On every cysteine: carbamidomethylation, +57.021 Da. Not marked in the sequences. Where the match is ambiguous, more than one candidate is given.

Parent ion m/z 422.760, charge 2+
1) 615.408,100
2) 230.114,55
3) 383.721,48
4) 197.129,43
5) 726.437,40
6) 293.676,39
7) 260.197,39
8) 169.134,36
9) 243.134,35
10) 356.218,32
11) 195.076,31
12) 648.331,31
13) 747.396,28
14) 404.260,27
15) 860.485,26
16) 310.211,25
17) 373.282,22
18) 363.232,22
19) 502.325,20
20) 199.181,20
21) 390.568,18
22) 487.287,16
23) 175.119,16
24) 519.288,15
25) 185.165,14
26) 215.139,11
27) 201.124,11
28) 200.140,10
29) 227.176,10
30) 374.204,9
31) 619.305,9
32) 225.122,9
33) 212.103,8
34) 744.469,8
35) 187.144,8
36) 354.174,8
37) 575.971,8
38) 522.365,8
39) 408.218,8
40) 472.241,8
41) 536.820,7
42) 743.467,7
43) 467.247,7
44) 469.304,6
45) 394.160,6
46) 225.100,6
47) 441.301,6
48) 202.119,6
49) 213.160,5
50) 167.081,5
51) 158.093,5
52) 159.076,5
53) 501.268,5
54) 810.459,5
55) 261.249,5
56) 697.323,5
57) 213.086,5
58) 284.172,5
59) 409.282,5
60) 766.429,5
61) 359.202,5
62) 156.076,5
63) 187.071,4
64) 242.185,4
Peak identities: 260.197 -> y2; 373.282 -> y3; 502.325 -> y4; 615.408 -> y5; 743.467 -> y6; 230.114 -> b2; 472.241 -> b4; 242.185 -> y2-H2O; 726.437 -> y6-NH3; 363.232 -> y6-H2O^2; 212.103 -> b2-H2O; 213.086 -> b2-NH3; 202.119 -> a2; 356.218 -> int. LEI; 469.304 -> int. LEIL
Hits:
  TQLEILK [secure, 99%]
Matched intensity: 35%
From protein: Bifunctional NAD(P)H-hydrate repair enzyme Nnr (nnr, O67377)
Taxon: Aquifex aeolicus
Apparently also in the isolation window: VPVIIVEDTRK (3+, m/z 423.59): 197.129 -> b2; 404.260 -> y3; 409.282 -> b4; 519.288 -> y4; 522.365 -> b5; 648.331 -> y5; 747.396 -> y6; 860.485 -> y7

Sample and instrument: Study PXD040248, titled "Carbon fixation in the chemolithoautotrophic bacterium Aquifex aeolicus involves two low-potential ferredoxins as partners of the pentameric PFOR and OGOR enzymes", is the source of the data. The specimen is from Aquifex aeolicus. Experimental condition: strain: VF5; material: cells; medium: SME mineral medium with H2/CO2 and thiosulfate; time: late exponential phase; extract: soluble fraction. For digestion, trypsin was used. Instrument: Q Exactive, HCD.